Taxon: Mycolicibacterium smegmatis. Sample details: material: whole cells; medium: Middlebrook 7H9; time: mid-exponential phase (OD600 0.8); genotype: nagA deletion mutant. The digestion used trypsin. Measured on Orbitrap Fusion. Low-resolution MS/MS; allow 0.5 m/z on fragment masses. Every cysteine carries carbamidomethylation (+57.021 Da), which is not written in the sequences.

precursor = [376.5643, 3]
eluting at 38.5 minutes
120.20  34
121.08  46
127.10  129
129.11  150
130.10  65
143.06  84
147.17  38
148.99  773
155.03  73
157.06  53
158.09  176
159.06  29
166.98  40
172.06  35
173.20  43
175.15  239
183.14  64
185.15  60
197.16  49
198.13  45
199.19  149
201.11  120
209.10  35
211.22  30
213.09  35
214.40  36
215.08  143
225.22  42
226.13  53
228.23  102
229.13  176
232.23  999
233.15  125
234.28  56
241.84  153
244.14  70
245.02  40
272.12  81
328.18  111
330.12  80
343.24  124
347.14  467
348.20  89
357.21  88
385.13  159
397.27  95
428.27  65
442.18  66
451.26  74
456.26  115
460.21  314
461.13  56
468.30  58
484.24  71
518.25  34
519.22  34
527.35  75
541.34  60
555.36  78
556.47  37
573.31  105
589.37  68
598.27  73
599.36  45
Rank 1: VKDLVIIDGR
Posterior probability: 99%
Formula: C50H90N14O15 | Precursor error: +0.1 ppm | Explained intensity: 42% | Bonds covered: 8 of 9 | Protein match: Long-chain-fatty-acid--AMP ligase FadD32 (fadD32, A0R618) | Location: 484-493 | Measured neutral mass: 1126.671 Da
Explained peaks: 158.09 [y1-NH3], 175.15 [y1], 215.08 [y2-NH3], 228.23 [b2], 232.23 [y2], 330.12 [y3-NH3], 343.24 [b3], 347.14 [y3], 456.26 [b4], 460.21 [y4], 461.13 [y4 isotope], 555.36 [b5], 556.47 [b5 isotope], 573.31 [y5]